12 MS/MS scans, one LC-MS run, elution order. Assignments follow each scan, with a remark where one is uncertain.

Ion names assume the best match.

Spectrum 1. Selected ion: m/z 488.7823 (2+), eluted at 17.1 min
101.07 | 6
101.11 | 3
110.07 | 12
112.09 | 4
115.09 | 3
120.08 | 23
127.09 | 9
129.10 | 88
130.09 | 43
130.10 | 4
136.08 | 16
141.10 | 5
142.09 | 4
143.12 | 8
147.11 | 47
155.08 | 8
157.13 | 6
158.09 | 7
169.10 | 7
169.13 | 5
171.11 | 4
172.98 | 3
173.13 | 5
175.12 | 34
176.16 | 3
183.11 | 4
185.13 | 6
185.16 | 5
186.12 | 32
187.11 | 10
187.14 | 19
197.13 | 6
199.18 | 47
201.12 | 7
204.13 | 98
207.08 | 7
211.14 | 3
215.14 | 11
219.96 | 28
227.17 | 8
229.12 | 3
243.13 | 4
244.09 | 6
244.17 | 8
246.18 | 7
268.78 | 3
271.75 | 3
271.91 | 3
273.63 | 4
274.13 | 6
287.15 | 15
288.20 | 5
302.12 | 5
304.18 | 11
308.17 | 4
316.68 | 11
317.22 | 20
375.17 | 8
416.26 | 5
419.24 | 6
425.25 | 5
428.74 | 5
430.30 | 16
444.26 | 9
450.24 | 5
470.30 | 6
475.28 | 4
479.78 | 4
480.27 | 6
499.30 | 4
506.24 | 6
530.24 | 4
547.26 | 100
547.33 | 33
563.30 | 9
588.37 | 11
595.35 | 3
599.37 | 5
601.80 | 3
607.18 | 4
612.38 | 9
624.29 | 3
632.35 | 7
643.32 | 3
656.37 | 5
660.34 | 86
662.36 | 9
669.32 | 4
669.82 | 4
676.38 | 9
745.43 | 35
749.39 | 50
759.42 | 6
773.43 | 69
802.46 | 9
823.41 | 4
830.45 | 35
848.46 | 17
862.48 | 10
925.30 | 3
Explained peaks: y1 147.11, y2 204.13, y3 317.22, y4 430.30, b2 304.18, b4 547.26, b4++ 274.13, b5 660.34, b6 773.43, b7 830.45, y1-H2O 129.10, y1-NH3 130.09, y2-H2O 186.12, y2-NH3 187.11, y6-NH3 656.37, b2-NH3 287.15, b4-NH3 530.24, b5-NH3 643.32, a5 632.35, a6 745.43, a7 802.46, precursor-H2O++ 479.78, precursor-NH3++ 480.27, int(LG-CO) 143.12, int(LG) 171.11, int(LL-CO) 199.18, int(N[+0.9840]L-CO) 201.12, int(LL) 227.17, int(N[+0.9840]L) 229.12, int(QN[+0.9840]) 244.09, Q immonium 101.07, K immonium 101.11, R-NH3 immonium 112.09, F immonium 120.08
Ranking:
1) FRQN[+0.9840]LLGK [90%]
2) FRQ[+0.9840]NLLGK [10%]
The site of the modification is ambiguous.
Mass error: -0.1 ppm | Explained intensity: 62% | Bonds covered: 5 of 7 | Order taken from the database: F1-R2, Q3-N4

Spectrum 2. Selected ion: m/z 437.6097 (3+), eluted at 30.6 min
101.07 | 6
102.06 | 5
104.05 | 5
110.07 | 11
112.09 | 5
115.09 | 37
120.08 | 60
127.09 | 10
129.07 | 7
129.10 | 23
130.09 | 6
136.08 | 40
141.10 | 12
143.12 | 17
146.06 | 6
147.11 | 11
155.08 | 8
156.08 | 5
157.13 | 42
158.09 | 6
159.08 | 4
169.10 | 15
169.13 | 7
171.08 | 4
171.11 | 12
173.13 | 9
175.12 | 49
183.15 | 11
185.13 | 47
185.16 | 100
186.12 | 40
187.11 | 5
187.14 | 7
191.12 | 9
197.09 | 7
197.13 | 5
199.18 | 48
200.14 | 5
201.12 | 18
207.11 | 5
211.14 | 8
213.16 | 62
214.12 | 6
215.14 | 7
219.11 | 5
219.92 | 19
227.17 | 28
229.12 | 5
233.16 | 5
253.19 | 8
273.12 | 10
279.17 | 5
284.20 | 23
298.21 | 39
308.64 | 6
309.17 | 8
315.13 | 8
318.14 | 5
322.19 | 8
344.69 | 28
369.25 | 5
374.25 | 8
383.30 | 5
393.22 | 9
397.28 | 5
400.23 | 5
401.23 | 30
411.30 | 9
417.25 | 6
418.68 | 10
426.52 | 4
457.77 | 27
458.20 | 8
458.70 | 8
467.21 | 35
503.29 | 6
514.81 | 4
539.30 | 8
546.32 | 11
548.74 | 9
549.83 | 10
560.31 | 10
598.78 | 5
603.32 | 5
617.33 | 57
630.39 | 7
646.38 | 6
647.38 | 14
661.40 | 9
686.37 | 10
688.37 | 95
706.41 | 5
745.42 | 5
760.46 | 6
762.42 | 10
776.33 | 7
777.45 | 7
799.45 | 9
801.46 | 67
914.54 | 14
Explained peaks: y1 175.12, y3 374.25, y4 503.29, y5 560.31, y6 617.33, y6++ 309.17, y7 688.37, y7++ 344.69, y8 801.46, y8++ 401.23, y9 914.54, y9++ 457.77, y11++ 549.83, b2 213.16, b3 284.20, b4 397.28, y1-NH3 158.09, a2 185.16, int(LAI) 298.21, int(LAII) 411.30, E immonium 102.06, R-NH3 immonium 112.09
Ranking:
1) VLAIILAGGEGK[+14.0157]R [85%]
Mass error: -0.7 ppm | Explained intensity: 42% | Bonds covered: 10 of 12 | Order taken from the database: V1-L2, G11-K12

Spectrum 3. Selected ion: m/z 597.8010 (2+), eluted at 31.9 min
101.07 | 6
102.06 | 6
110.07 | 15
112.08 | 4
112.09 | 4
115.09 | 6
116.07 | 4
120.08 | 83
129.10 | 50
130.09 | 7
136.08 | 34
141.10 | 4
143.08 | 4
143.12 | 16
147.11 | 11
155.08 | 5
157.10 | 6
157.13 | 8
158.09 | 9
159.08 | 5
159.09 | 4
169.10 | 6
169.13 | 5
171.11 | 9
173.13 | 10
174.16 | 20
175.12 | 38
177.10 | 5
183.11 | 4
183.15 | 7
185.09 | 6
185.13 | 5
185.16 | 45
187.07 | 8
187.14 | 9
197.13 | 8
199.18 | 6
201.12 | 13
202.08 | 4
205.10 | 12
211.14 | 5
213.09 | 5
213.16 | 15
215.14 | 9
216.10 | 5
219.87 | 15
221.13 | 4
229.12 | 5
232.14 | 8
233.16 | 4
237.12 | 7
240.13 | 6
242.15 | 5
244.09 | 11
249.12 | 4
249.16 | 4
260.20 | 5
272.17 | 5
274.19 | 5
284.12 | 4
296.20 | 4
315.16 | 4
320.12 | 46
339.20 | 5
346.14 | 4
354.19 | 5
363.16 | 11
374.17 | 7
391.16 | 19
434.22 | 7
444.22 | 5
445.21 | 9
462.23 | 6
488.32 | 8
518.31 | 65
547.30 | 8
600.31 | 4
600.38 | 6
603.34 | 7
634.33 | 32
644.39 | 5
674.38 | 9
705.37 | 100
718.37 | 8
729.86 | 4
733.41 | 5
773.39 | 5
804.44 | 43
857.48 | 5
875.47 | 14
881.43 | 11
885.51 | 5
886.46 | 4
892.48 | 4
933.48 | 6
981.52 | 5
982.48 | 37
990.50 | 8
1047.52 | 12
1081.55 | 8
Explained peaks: y1 175.12, y2 274.19, y3 434.22, y4 547.30, y5 634.33, y6 705.37, y7 804.44, y8 875.47, y9 990.50, y10 1047.52, b2 205.10, b3 320.12, b4 391.16, y1-NH3 158.09, a2 177.10, a4 363.16, int(AVA) 242.15, int(GN[+0.9840]A) 244.09, R-NH3 immonium 112.09, F immonium 120.08
Ranking:
1) FGN[+0.9840]AVASLC[+57.0215]VR [99%]
Mass error: +1.0 ppm | Explained intensity: 39% | Bonds covered: 10 of 10 | Order taken from the database: none

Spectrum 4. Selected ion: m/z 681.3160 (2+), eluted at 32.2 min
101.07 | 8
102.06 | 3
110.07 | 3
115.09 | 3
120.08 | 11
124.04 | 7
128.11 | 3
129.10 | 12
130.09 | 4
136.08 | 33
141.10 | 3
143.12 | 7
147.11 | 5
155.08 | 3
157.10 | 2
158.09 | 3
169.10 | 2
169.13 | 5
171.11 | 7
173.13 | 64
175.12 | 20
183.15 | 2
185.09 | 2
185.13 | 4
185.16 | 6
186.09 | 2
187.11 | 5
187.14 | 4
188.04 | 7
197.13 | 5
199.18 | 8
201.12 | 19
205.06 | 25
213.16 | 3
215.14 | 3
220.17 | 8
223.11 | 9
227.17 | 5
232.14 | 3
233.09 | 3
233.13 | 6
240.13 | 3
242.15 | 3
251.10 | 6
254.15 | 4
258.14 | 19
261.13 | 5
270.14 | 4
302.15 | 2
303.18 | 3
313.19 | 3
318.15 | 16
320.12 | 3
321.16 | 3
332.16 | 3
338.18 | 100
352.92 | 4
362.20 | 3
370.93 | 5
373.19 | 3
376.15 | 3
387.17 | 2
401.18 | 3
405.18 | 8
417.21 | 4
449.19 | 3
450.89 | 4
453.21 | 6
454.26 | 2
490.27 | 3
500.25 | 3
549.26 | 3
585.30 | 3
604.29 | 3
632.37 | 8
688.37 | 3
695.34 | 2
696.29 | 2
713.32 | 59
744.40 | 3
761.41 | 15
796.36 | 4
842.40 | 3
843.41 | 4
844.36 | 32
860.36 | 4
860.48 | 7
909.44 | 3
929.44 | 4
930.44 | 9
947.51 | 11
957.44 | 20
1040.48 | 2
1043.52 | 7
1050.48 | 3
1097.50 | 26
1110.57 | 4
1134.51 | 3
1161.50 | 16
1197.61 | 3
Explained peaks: y1 175.12, y2 338.18, y3 453.21, y5 713.32, y6 844.36, y7 957.44, y9 1161.50, b2 201.12, b3 258.14, b4 405.18, y1-NH3 158.09, y2-NH3 321.16, y5-NH3 696.29, y8-CH4SO 1040.48, y9-CH4SO 1097.50, b3-H2O 240.13, b4-H2O 387.17, b5-CH4SO 454.26, b5-H2O 500.25, b6-CH4SO 585.30, a2 173.13, int(VG-CO) 129.10, int(VG) 157.10, int(GM[+15.9949]) 205.06, int(M[+15.9949]I-CO) 233.13, int(M[+15.9949]I) 261.13, int(GM[+15.9949]I) 318.15, int(PYN[+0.9840]) 376.15, int(VGM[+15.9949]I) 417.21, int(GM[+15.9949]IM) 449.19, Y immonium 136.08
Ranking:
1) TVGM[+15.9949]IMPYN[+0.9840]YR [99%]
Mass error: +1.4 ppm | Explained intensity: 63% | Bonds covered: 8 of 10 | Order taken from the database: T1-V2, P7-Y8

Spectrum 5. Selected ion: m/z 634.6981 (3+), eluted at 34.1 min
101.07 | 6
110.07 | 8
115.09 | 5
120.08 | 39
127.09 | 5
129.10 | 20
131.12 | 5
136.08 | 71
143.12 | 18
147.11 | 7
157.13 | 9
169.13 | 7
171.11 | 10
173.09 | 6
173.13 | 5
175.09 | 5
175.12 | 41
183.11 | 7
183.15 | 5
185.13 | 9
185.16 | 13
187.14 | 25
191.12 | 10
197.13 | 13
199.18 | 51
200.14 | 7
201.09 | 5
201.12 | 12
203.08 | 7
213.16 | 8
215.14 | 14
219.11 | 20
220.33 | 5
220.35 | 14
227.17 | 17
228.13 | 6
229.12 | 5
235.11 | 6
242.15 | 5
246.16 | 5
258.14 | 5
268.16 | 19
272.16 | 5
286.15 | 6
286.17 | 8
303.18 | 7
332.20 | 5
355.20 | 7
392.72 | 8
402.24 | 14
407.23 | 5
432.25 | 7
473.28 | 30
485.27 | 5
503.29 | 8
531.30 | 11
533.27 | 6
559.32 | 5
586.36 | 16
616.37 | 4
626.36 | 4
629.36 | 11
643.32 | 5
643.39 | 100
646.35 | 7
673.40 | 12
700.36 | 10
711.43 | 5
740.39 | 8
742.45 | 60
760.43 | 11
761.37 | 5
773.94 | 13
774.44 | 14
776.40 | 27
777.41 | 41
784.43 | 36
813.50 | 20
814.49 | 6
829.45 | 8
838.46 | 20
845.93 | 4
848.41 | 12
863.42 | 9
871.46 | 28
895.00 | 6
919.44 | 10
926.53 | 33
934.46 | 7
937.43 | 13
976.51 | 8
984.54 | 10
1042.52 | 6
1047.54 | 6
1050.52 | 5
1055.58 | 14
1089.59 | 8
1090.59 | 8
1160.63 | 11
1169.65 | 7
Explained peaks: y1 175.12, y2 303.18, y3 402.24, y4 473.28, y5 586.36, y6 643.39, y7 742.45, y10 1090.59, y15++ 773.94, y16++ 838.46, y17++ 895.00, b2 227.17, b7 711.43, b9 926.53, b10 1089.59, b11 1160.63, y2-NH3 286.15, y6-NH3 626.36, y16-H2O++ 829.45, a2 199.18, int(AV-CO) 143.12, int(LA-CO) 157.13, int(AV) 171.11, int(VT-CO) 173.13, int(VT-H2O) 183.11, int(LA) 185.13, int(GK[+14.0157]) 200.14, int(VT) 201.12, int(VQ) 228.13, int(YA) 235.11, int(GLA) 242.15, int(GVT) 258.14, Q immonium 101.07, Y immonium 136.08, y15++ 13C 774.44
Ranking:
1) IIEGK[+14.0157]GVTNYAVGLAVQR [80%]

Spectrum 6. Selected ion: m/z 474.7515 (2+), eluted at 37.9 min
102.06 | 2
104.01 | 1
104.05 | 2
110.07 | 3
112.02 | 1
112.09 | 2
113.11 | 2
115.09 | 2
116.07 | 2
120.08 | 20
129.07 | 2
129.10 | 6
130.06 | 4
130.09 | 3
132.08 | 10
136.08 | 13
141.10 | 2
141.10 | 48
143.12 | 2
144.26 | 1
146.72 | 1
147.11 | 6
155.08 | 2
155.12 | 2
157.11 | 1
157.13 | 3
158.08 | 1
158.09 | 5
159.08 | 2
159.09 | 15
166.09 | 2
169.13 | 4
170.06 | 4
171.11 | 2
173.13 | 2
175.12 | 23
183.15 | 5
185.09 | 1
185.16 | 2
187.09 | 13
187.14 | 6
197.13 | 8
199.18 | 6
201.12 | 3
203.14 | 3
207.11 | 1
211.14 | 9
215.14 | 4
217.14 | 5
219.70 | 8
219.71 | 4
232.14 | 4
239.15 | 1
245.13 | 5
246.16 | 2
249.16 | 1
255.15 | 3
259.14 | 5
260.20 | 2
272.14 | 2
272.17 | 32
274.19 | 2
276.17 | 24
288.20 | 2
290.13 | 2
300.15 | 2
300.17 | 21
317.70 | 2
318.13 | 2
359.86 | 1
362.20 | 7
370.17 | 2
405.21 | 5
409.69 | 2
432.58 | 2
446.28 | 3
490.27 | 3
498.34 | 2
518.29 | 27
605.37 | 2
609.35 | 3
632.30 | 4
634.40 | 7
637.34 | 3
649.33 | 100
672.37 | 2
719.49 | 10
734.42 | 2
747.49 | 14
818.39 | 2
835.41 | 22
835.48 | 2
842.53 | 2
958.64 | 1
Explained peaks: y1 175.12, y2 276.17, y3 405.21, y4 518.29, y5 649.33, y6 835.41, b2 300.17, y1-H2O 157.11, y1-NH3 158.09, y2-NH3 259.14, y5-NH3 632.30, y6-NH3 818.39, y6-NH3++ 409.69, a2 272.17, int(ML-CO) 217.14, int(ML) 245.13, int(WM-CO) 290.13, int(WM) 318.13, M immonium 104.05, R-NH3 immonium 112.09, W immonium 159.09
Ranking:
1) LWMLQ[+0.9840]TR [99%]
Mass error: -1.5 ppm | Explained intensity: 49% | Bonds covered: 6 of 6 | Order taken from the database: none

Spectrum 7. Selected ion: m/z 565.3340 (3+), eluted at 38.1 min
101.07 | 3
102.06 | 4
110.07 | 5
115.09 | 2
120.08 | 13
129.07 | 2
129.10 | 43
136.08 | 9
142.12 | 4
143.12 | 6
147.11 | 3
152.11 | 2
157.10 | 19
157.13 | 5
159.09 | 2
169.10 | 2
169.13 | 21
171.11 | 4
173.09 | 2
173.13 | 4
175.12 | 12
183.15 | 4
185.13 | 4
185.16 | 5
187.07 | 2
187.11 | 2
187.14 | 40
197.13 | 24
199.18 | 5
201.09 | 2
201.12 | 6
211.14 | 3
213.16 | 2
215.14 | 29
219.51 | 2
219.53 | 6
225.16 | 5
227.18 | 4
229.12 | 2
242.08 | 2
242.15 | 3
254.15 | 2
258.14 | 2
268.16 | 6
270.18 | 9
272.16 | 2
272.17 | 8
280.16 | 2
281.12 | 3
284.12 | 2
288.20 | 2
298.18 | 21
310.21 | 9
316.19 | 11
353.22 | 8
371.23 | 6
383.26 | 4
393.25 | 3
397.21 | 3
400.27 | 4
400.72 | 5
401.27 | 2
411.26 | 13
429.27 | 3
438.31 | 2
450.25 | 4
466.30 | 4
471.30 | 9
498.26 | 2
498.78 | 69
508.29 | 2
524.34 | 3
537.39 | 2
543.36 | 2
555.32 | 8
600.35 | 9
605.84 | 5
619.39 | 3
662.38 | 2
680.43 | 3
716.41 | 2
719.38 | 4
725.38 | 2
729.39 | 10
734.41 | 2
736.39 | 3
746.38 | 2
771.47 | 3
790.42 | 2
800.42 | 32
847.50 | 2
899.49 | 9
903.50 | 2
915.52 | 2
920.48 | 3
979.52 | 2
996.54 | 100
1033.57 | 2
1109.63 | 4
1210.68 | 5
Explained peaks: y1 175.12, y2 272.17, y3 400.27, y4 471.30, y5 600.35, y6 729.39, y7 800.42, y7++ 400.72, y8 899.49, y8++ 450.25, y9 996.54, y9++ 498.78, y10 1109.63, y10++ 555.32, y11 1210.68, y11++ 605.84, y12++ 662.38, b2 157.10, b3 270.18, b4 371.23, y9-NH3 979.52, b4-H2O 353.22, b5-H2O 466.30, b7-H2O 680.43, a2 129.10, precursor++ 847.50, int(VA-CO) 143.12, int(PV-CO) 169.13, int(VA) 171.11, int(AE-CO) 173.09, int(IP-CO) 183.15, int(VL-CO) 185.16, int(LT-CO) 187.14, int(PV) 197.13, int(AE) 201.09, int(IP) 211.14, int(VL) 213.16, int(LT) 215.14, int(PVA) 268.16, int(TLT-H2O) 298.18, int(IPV) 310.21, int(TLT) 316.19, int(PVAE) 397.21, int(TIPV) 411.26, int(LTLT) 429.27, E immonium 102.06
Ranking:
1) GVLTLTIPVAEEAKPR [99%]
Mass error: +1.6 ppm | Explained intensity: 78% | Bonds covered: 14 of 15 | Specificity: one end was not made by the enzyme | Order taken from the database: G1-V2

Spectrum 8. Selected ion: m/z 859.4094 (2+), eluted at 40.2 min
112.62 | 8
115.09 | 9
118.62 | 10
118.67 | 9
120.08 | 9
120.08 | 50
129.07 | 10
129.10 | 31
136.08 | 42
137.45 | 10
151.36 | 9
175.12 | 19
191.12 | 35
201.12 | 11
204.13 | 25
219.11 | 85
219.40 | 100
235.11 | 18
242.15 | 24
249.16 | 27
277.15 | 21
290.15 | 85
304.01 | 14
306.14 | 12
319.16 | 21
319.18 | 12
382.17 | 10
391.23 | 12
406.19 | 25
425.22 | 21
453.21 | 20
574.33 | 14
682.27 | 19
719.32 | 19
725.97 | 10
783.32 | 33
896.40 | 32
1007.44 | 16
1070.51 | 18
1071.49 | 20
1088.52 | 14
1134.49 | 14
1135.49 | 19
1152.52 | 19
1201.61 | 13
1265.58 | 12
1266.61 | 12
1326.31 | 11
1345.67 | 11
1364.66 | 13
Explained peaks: y2 204.13, y3 319.16, y4 406.19, y6 682.27, y7 783.32, y8 896.40, y10 1152.52, b2 219.11, b3 290.15, b4 453.21, y1-H2O 129.10, y7-CH4SO 719.32, y9-NH3 1007.44, y10-CH4SO 1088.52, y10-NH3 1135.49, y12-CH4SO 1364.66, a2 191.12, a4 425.22, int(AY) 235.11, int(LQ) 242.15, int(YL-CO) 249.16, int(YL) 277.15, int(AAY) 306.14, F immonium 120.08, Y immonium 136.08
Ranking:
1) FAAYLQQLTM[+15.9949]ESN[+0.9840]GK [99%]
Mass error: +0.8 ppm | Explained intensity: 65% | Bonds covered: 10 of 14 | Order taken from the database: F1-A2, M10-E11, G14-K15

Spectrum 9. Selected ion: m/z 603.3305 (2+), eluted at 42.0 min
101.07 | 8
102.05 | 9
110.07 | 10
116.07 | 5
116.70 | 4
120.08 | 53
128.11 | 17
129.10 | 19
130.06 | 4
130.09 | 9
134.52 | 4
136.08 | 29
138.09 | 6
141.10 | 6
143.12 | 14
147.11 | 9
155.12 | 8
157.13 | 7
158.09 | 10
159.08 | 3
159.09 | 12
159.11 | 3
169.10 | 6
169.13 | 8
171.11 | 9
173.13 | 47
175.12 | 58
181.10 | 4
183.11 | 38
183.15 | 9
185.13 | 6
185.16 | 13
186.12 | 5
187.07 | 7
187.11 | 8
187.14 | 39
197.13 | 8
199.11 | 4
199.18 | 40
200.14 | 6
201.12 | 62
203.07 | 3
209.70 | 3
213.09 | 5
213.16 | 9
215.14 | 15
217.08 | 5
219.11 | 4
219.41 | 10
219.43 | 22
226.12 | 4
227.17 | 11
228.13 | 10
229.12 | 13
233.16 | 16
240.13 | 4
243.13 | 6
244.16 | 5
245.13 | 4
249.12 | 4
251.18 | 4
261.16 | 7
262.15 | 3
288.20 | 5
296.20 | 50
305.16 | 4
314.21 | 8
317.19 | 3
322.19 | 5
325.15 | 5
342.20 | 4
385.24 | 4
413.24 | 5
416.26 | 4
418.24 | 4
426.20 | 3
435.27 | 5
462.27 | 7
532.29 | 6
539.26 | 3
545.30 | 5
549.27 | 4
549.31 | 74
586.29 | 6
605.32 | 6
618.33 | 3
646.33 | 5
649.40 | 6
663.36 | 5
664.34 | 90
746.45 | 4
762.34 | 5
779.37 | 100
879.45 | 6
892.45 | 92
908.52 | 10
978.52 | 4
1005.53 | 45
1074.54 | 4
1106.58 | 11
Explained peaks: y1 175.12, y2 322.19, y3 435.27, y4 549.31, y5 664.34, y6 779.37, y7 892.45, y8 1005.53, y9 1106.58, b2 201.12, b3 314.21, y1-NH3 158.09, y2-NH3 305.16, y4-NH3 532.29, y6-NH3 762.34, b2-H2O 183.11, b3-H2O 296.20, a2 173.13, int(TI-CO) 187.14, int(TI-H2O) 197.13, int(II-CO) 199.18, int(NL-CO) 200.14, int(TI) 215.14, int(II) 227.17, int(NL) 228.13, int(ID) 229.12, int(LF-CO) 233.16, int(LF) 261.16, int(IID) 342.20, F immonium 120.08
Ranking:
1) VTIIDN[+0.9840]NLFR [98%]
Mass error: +1.0 ppm | Explained intensity: 66% | Bonds covered: 9 of 9 | Order taken from the database: none

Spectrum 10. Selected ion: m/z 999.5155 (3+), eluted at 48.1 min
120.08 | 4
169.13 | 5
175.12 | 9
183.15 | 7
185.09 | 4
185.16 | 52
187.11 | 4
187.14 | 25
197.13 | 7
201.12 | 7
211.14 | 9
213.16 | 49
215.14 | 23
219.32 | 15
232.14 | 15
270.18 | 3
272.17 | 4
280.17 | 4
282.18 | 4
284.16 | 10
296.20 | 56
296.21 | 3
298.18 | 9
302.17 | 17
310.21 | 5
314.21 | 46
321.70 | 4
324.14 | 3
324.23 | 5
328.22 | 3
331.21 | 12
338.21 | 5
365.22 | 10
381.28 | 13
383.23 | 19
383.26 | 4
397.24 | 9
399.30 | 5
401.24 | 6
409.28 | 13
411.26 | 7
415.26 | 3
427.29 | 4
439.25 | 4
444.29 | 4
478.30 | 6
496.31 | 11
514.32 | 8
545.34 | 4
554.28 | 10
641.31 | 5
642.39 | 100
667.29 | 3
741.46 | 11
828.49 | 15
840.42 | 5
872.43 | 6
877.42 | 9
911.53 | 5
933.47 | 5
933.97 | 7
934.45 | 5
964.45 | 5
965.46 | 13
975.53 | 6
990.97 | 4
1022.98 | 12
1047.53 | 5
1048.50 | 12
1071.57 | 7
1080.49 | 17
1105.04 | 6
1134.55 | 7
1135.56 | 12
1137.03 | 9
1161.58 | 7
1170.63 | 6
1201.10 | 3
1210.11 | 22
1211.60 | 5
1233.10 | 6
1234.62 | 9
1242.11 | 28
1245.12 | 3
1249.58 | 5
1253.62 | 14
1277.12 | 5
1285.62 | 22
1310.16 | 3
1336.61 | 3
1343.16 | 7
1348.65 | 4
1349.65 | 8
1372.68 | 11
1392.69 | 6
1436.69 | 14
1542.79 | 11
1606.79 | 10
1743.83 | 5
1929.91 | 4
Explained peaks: y1 175.12, y2 232.14, y3 331.21, y4 444.29, y5 545.34, y6 642.39, y6++ 321.70, y7 741.46, y9 975.53, y10 1135.56, y11 1234.62, y12 1349.65, y13 1436.69, y15 1606.79, y16 1743.83, y16++ 872.43, y17 1929.91, y17++ 965.46, y18++ 1022.98, y19++ 1080.49, y20++ 1137.03, y22++ 1242.11, y23++ 1285.62, y25++ 1392.69, b2 213.16, b3 314.21, b4 427.29, b5 514.32, b23++ 1277.12, y22-H2O++ 1233.10, b3-H2O 296.20, b4-H2O 409.28, b5-H2O 496.31, a2 185.16, a4 399.30, int(VP-CO) 169.13, int(PL-CO) 183.15, int(SP) 185.09, int(LT-CO) 187.14, int(VP) 197.13, int(IS) 201.12, int(PL) 211.14, int(LT) 215.14, int(IVG) 270.18, int(ISP-H2O) 280.17, int(TIS-H2O) 284.16, int(ISP) 298.18, int(TIS) 302.17, int(LTI-H2O) 310.21, int(WH) 324.14, int(PLL) 324.23, int(LTI) 328.22, int(ISPL) 411.26, int(LTIS) 415.26, int(PLLD) 439.25, int(PLLDD) 554.28
Ranking:
1) VLTISPLLDDWHGISDVC[+57.0215]M[+31.9898]AVPTIVGR [90%]
Mass error: +3.3 ppm | Explained intensity: 71% | Bonds covered: 22 of 26 | Order taken from the database: V1-L2, P6-L7, G13-I14, M19-A20

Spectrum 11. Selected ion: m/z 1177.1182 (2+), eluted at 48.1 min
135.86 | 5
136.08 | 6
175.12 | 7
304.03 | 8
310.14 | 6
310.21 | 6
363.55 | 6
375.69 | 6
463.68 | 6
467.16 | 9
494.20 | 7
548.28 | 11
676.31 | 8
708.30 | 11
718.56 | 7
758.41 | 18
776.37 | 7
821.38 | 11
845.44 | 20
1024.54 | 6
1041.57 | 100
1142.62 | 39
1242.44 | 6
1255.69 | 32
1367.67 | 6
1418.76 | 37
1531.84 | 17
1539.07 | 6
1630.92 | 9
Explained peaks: y1 175.12, y5 548.28, y7 758.41, y8 845.44, y10 1041.57, y11 1142.62, y12 1255.69, y13 1418.76, y14 1531.84, y15 1630.92, b8 821.38, y10-NH3 1024.54, Y immonium 136.08
Ranking:
1) IASMGFDVLYLTPVSPIGTTNR picked at isotope +1 [90%]
Explained intensity: 74% | Bonds covered: 10 of 21 | Order taken from the database: I1-D7, P13-V14, P16-I17, G18-N21

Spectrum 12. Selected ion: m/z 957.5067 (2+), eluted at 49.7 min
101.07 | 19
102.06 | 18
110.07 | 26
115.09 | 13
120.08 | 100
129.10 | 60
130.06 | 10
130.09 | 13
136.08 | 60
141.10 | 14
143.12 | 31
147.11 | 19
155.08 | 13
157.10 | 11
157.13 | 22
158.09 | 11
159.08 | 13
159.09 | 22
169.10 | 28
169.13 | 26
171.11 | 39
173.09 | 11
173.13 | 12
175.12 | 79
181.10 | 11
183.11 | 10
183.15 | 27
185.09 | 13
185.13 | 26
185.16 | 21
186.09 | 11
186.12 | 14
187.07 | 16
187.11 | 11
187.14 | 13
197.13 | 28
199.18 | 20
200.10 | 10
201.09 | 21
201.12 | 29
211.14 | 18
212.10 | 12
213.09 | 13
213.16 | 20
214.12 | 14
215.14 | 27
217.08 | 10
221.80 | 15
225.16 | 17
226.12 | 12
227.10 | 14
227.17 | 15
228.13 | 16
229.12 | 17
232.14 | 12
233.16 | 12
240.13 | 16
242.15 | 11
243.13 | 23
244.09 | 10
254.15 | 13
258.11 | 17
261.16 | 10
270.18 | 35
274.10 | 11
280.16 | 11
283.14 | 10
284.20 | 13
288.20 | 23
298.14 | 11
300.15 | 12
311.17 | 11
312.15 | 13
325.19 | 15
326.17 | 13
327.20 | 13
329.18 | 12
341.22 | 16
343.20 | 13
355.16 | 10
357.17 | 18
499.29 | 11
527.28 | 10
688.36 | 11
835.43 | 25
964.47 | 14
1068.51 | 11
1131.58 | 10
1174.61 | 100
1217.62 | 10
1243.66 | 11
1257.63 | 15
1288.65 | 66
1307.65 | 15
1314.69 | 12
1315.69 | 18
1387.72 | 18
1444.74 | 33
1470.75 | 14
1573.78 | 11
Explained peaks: y1 175.12, y2 288.20, y6 688.36, y7 835.43, y8 964.47, y10 1174.61, y11 1288.65, y12 1387.72, y13 1444.74, y14 1573.78, b2 171.11, b3 270.18, b4 341.22, b6 527.28, y1-NH3 158.09, a2 143.12, a6 499.29, int(AEG) 258.11, int(LVA) 284.20, int(VAE) 300.15, int(VNP) 311.17, int(NPL) 325.19, int(VAEG) 357.17, E immonium 102.06, F immonium 120.08
Ranking:
1) GLVAEGVNPLEFAAEQ[+0.9840]LR [95%]
Mass error: +4.9 ppm | Explained intensity: 37% | Bonds covered: 12 of 17 | Order taken from the database: G1-L2, P9-L10, A13-Q16

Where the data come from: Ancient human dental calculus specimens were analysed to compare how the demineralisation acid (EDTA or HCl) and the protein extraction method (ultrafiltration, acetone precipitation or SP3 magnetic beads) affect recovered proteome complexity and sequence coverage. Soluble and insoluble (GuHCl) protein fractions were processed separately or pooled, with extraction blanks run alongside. Experimental condition: organism: Homo sapiens; material: ancient dental calculus; protein fraction: insoluble (GuHCl). Digestion enzyme: trypsin.